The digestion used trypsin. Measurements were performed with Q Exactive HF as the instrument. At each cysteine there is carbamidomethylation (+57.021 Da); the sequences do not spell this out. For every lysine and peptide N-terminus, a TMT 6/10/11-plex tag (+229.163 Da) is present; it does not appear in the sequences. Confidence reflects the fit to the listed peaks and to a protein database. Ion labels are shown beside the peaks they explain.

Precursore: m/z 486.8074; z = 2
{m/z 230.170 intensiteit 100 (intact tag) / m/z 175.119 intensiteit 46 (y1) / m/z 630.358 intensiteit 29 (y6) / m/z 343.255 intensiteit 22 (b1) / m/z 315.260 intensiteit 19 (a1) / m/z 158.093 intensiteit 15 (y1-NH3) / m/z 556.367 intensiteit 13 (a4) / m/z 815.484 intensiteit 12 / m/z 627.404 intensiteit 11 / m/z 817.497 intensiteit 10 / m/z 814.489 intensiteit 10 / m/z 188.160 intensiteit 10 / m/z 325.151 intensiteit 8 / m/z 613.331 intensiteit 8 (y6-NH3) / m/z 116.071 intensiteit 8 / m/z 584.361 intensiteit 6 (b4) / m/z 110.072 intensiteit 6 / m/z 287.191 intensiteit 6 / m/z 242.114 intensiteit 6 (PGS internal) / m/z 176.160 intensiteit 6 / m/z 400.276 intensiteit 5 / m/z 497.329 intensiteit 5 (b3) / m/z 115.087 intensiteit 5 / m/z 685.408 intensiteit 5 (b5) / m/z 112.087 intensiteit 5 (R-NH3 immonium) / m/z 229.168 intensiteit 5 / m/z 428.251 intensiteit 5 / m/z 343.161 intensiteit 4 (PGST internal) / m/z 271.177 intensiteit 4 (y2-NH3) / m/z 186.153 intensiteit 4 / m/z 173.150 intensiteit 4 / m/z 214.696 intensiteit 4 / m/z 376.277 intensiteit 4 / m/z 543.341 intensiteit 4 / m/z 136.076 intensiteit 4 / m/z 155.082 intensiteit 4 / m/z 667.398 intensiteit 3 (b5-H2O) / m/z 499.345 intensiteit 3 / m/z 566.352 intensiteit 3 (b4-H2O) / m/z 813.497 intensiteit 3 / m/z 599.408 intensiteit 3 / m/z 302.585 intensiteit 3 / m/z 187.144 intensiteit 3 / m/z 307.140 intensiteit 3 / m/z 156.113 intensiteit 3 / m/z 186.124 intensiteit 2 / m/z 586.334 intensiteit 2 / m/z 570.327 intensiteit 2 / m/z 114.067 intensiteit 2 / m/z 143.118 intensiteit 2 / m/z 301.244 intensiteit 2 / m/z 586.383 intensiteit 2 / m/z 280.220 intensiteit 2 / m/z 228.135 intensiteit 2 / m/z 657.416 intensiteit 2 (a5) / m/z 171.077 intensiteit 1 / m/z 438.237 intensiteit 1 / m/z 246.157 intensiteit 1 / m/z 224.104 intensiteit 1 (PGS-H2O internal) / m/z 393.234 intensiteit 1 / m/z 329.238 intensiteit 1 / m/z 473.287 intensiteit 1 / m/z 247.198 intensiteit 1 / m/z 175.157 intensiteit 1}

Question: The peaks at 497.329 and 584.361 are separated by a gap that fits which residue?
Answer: The separation is 87.032, consistent with serine (S) at residue mass 87.032.

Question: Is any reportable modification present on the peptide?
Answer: Nope.

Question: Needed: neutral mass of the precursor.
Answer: Mass (neutral) 971.600 Da, computed as (m/z − 1.00728) × 2.

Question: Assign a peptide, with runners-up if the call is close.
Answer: {"IPGSTLR": "90%"}

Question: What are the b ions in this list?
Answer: b1, b3, b4 and b5.